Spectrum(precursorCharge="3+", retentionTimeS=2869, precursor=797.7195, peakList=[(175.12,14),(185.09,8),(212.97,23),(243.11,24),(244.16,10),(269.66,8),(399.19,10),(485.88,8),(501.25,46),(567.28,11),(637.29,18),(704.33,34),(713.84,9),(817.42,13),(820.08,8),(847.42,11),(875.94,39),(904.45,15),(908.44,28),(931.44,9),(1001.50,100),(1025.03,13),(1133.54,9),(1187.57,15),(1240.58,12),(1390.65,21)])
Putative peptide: GTLPSHLSDPGAADAPSLGQDTQR
Confidence: good
Could also be: none close
PTMs: none
Chemical formula: C99H159N31O38
Theoretical neutral mass: 2390.1462 Da
Matched intensity: 69%
Bonds covered: 8 of 23
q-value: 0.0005
Protein: Ankyrin repeat and LEM domain-containing protein 2 (ANKLE2, E1BFD1)
Location: 116-139
Organism: Bos taurus
Specificity: one end was not made by the enzyme
Order taken from the database: G1-D9, P10-A12, D14-A15, G19-Q23
Peak annotations:
* 175.12 = y1
* 185.09 = int(PS)
* 244.16 = a3
* 501.25 = y9++
* 567.28 = b12++
* 637.29 = int(PSHLSD)
* 704.33 = y6
* 817.42 = y7
* 904.45 = y8
* 908.44 = b9
* 1001.50 = y9
* 1133.54 = b12
* 1187.57 = y11
* 1240.58 = y12-H2O
* 1390.65 = b15

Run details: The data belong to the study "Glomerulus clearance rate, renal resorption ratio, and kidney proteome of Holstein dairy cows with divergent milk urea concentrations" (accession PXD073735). This one is from Bos taurus. Sample details: strain: German Holstein; material: kidney cortex and medulla; medium: total mixed ration, 15% crude protein. Proteins were subjected to digestion with trypsin. Acquisition was done on Q Exactive HF.